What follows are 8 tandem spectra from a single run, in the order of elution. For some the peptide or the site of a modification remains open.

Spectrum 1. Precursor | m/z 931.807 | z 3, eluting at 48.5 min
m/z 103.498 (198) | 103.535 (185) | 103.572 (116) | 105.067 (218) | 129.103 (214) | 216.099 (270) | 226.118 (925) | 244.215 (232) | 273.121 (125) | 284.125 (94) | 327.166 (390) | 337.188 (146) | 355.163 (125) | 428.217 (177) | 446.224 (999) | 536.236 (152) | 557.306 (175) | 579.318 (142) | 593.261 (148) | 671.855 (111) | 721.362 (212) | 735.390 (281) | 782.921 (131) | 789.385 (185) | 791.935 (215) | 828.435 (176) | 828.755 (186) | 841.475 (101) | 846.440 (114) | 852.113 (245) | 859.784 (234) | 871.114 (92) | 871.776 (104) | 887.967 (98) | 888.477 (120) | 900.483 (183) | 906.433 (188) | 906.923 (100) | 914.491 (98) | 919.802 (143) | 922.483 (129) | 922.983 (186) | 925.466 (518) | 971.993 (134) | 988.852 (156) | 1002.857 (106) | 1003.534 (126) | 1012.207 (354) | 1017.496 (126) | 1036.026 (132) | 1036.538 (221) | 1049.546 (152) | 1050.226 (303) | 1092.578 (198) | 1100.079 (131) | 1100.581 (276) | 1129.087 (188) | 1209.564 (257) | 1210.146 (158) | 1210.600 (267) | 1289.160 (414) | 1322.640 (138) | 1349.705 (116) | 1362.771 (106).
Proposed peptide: SQGTGTDKNKPNIKIC[+57.0215]TQVKGPEAGY at M+2
Conf.: high
Identified fragments:
536.24 → y5
593.26 → y6
721.36 → y7
1049.55 → y10
1209.56 → y11
1322.64 → y12
887.97 → y16^2+
216.10 → b2
273.12 → b3
1017.50 → b10
735.39 → b14^2+
791.94 → b15^2+
922.48 → b17^2+
1036.03 → b19^2+
1100.08 → b20^2+
1210.60 → b12-H2O
782.92 → b15-H2O^2+
925.47 → p-NH3^3+
284.13 → int GPE
355.16 → int GPEA
922.98 → b17^2+ M+1
1100.58 → b20^2+ M+1

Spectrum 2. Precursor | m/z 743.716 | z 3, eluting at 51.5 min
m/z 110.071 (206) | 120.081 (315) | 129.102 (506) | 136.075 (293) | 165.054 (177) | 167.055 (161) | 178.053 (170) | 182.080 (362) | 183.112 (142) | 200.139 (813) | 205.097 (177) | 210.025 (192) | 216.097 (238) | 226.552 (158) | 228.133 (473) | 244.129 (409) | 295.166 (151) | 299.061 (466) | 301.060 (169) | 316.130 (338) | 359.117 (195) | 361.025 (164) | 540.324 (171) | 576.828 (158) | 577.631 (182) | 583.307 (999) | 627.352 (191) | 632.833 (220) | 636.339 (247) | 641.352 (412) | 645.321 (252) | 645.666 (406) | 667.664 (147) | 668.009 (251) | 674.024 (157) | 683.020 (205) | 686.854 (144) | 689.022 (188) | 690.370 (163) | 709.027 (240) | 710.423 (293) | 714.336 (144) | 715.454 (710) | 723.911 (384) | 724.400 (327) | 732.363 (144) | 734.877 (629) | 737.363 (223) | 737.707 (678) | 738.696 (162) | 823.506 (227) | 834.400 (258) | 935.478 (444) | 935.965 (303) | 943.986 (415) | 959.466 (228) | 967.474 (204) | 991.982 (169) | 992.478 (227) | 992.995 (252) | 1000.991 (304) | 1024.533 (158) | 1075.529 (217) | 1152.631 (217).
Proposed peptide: NLNPAKRPRRQDWDGELY at M+1
Conf.: high
Identified fragments:
182.08 → y1
295.17 → y2
943.99 → y15^2+
1000.99 → y16^2+
228.13 → b2
723.91 → b12^2+
967.47 → b16^2+
935.48 → y15-NH3^2+
991.98 → y16-H2O^2+
992.48 → y16-NH3^2+
200.14 → a2
737.71 → p-NH3^3+
136.08 → imm(Y)

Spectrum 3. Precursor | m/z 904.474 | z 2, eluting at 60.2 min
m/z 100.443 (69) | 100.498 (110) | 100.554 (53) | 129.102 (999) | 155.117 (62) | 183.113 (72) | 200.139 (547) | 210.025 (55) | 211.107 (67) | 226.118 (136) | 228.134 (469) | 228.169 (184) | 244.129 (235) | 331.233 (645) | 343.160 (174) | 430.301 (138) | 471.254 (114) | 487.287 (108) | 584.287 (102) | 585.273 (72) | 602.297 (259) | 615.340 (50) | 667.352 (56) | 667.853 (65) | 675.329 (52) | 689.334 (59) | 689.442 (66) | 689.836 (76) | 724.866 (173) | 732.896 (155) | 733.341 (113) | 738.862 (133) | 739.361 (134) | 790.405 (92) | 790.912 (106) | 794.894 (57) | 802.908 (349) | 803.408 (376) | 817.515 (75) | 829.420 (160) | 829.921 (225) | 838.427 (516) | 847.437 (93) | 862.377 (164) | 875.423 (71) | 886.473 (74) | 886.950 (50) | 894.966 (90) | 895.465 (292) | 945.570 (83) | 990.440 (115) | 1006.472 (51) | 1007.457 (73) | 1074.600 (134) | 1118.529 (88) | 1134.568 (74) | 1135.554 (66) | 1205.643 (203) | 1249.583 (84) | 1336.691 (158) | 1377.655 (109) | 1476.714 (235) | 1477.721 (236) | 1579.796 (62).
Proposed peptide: NLDKMMEQKSTAVKAL at M+1
Conf.: very high
Identified fragments:
331.23 → y3
430.30 → y4
817.52 → y8
945.57 → y9
1205.64 → y11
1336.69 → y12
732.90 → y13^2+
790.41 → y14^2+
228.13 → b2
343.16 → b3
471.25 → b4
602.30 → b5
733.34 → b6
862.38 → b7
990.44 → b8
1118.53 → b9
1377.66 → b12
689.33 → b12^2+
1476.71 → b13
738.86 → b13^2+
802.91 → b14^2+
838.43 → b15^2+
211.11 → b2-NH3
584.29 → b5-H2O
585.27 → b5-NH3
829.42 → b15-H2O^2+
829.92 → b15-NH3^2+
200.14 → a2
894.97 → p-H2O^2+
895.47 → p-NH3^2+
228.17 → int VK
244.13 → int DK
689.84 → b12^2+ M+1
739.36 → b13^2+ M+1
790.91 → y14^2+ M+1
803.41 → b14^2+ M+1
1477.72 → b13 M+1

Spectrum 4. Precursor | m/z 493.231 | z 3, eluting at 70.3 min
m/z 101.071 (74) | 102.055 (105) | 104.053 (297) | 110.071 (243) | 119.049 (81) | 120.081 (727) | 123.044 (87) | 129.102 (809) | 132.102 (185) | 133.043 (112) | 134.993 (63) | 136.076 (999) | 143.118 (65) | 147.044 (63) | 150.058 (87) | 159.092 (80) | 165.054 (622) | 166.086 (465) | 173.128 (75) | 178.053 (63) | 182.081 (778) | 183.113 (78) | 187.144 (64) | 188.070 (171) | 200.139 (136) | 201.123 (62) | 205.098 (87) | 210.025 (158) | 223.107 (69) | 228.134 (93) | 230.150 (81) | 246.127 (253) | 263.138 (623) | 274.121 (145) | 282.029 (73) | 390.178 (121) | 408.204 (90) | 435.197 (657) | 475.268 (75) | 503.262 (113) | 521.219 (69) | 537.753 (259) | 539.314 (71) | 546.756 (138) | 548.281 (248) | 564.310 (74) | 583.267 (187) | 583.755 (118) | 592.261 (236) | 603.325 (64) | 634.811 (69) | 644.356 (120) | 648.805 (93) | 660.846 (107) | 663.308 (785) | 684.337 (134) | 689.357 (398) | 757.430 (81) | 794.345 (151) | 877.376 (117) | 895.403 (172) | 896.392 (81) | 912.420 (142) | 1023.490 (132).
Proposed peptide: RYDIDMTKC[+57.0215]IY
Conf.: very high
Identified fragments:
182.08 → y1
684.34 → y5
435.20 → b3
548.28 → b4
663.31 → b5
794.35 → b6
895.40 → b7
1023.49 → b8
592.26 → b9^2+
648.81 → b10^2+
583.76 → b9-NH3^2+
390.18 → int TKC[+57.0215]
503.26 → int TKC[+57.0215]I
521.22 → int MTKC[+57.0215]
104.05 → imm(M)
133.04 → imm(C(cam))
136.08 → imm(Y)

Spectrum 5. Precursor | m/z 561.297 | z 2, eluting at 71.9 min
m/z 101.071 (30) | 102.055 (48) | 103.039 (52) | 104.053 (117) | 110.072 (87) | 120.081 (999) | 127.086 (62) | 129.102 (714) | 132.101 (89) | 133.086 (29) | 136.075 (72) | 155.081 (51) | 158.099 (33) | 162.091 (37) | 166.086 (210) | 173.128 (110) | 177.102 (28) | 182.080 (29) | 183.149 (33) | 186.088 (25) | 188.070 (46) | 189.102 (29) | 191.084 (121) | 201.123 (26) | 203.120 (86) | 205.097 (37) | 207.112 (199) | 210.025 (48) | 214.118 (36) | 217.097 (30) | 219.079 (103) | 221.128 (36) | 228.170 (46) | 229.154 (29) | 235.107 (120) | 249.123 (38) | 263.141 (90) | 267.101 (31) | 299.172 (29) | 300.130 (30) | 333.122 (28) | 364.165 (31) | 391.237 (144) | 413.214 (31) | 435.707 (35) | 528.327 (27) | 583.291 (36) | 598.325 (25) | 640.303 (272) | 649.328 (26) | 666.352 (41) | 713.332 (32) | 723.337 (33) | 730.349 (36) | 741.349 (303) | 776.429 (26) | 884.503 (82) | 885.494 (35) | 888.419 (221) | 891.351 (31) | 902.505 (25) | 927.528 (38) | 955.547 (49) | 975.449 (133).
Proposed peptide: M[+15.9949]ANGQLVKML at M+1
Conf.: moderate
Identified fragments:
132.10 → y1
263.14 → y2
391.24 → y3
902.51 → y8
219.08 → b2
333.12 → b3
730.35 → b7
155.08 → b2-CH4SO
666.35 → b7-CH4SO
713.33 → b7-NH3
191.08 → a2
101.07 → imm(Q)
104.05 → imm(M)

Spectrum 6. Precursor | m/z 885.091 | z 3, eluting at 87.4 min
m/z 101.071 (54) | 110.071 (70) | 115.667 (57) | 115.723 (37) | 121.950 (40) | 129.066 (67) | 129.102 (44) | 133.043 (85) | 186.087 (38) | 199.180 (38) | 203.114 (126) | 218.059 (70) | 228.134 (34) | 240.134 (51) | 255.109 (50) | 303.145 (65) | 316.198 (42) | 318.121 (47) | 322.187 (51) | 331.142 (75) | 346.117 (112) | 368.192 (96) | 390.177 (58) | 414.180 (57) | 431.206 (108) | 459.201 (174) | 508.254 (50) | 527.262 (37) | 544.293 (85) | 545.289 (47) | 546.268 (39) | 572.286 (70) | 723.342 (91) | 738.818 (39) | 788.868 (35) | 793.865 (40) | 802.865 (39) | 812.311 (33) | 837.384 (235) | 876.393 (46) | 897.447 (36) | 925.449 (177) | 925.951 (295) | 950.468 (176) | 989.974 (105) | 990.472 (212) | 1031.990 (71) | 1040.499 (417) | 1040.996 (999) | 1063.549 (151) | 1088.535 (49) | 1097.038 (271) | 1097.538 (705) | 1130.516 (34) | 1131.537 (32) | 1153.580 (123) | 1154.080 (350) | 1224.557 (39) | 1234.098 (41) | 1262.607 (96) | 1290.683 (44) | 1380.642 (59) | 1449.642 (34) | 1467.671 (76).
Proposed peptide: GAGC[+57.0215]LITEGC[+57.0215]RGEGGILINSQGERF at M+2
Conf.: very high
Identified fragments:
322.19 → y2
508.25 → y4
723.34 → y6
837.38 → y7
950.47 → y8
1063.55 → y9
1290.68 → y12
925.45 → y17^2+
989.97 → y18^2+
1040.50 → y19^2+
1097.04 → y20^2+
1153.58 → y21^2+
129.07 → b2
186.09 → b3
346.12 → b4
459.20 → b5
572.29 → b6
1031.99 → y19-NH3^2+
101.07 → a2
318.12 → a4
431.21 → a5
544.29 → a6
228.13 → int GGI
331.14 → int GC[+57.0215]L
133.04 → imm(C(cam))
925.95 → y17^2+ M+1
990.47 → y18^2+ M+1
1041.00 → y19^2+ M+1
1097.54 → y20^2+ M+1
1154.08 → y21^2+ M+1

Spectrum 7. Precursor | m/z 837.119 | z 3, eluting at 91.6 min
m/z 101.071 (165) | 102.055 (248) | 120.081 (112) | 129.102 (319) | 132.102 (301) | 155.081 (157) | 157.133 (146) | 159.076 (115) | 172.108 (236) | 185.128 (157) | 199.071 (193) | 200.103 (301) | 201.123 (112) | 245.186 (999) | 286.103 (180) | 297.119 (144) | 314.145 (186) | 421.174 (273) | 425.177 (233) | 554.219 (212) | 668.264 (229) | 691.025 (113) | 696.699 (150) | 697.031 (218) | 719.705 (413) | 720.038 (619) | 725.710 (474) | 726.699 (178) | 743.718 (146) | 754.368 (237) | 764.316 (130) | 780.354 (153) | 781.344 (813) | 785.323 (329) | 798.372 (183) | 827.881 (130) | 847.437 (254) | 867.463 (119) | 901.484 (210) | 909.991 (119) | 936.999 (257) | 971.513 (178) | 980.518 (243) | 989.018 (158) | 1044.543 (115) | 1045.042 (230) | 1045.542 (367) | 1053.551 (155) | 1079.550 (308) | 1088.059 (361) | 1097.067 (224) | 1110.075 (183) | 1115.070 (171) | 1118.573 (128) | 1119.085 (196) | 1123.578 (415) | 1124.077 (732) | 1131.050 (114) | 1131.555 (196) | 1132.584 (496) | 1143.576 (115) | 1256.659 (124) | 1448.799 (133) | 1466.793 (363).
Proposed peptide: QANQENLPILKRAVAGDASESALL at M+1
Conf.: high
Identified fragments:
132.10 → y1
245.19 → y2
200.10 → b2
314.15 → b3
798.37 → b7
909.99 → b17^2+
1053.55 → b20^2+
1097.07 → b21^2+
1132.58 → b22^2+
297.12 → b3-NH3
425.18 → b4-NH3
554.22 → b5-NH3
668.26 → b6-NH3
781.34 → b7-NH3
901.48 → b17-NH3^2+
937.00 → b18-NH3^2+
980.52 → b19-NH3^2+
1044.54 → b20-H2O^2+
1045.04 → b20-NH3^2+
1088.06 → b21-H2O^2+
1123.58 → b22-H2O^2+
1124.08 → b22-NH3^2+
101.07 → a1
172.11 → a2
157.13 → int AL-CO
159.08 → int AS
185.13 → int AL
102.06 → imm(E)
1045.54 → b20-NH3^2+ M+1

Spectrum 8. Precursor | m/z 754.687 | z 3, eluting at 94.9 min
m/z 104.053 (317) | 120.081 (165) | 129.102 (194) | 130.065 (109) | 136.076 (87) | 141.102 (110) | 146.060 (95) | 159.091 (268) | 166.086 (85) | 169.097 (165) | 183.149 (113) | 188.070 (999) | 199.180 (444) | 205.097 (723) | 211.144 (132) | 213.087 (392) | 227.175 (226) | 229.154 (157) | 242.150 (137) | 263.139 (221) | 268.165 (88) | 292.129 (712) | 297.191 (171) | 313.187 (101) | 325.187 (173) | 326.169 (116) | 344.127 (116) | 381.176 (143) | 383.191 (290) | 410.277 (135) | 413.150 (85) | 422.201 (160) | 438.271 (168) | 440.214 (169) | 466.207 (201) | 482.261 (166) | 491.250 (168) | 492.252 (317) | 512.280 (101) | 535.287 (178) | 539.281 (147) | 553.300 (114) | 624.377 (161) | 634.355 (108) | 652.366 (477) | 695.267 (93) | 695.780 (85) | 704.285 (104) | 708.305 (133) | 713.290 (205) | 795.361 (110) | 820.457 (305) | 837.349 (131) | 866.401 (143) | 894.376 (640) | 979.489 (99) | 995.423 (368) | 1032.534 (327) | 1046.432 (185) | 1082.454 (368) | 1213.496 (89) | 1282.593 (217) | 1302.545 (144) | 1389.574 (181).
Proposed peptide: IGPGIDVPAPDM[+15.9949]STGEREMSW at M+1
Conf.: high
Identified fragments:
205.10 → y1
292.13 → y2
708.31 → y5
837.35 → y6
894.38 → y7
995.42 → y8
1082.45 → y9
268.17 → b3
325.19 → b4
438.27 → b5
553.30 → b6
652.37 → b7
820.46 → b9
1032.53 → b11
535.29 → b6-H2O
634.36 → b7-H2O
297.19 → a4
410.28 → a5
141.10 → int PA-CO
169.10 → int PA
213.09 → int PD
381.18 → int PAPD
383.19 → int PGID
482.26 → int PGIDV
104.05 → imm(M)
159.09 → imm(W)

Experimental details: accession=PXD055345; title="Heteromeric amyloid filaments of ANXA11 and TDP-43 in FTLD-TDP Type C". Sample species: Homo sapiens. The sample: material: prefrontal cortex, sarkosyl-insoluble filament extract; clinical group: FTLD-TDP type C; extract: sarkosyl-insoluble, chymotrypsin digest; fraction: 4. The protein sample was treated with chymotrypsin for digestion. Fragmentation: HCD; instrument: Q Exactive Plus.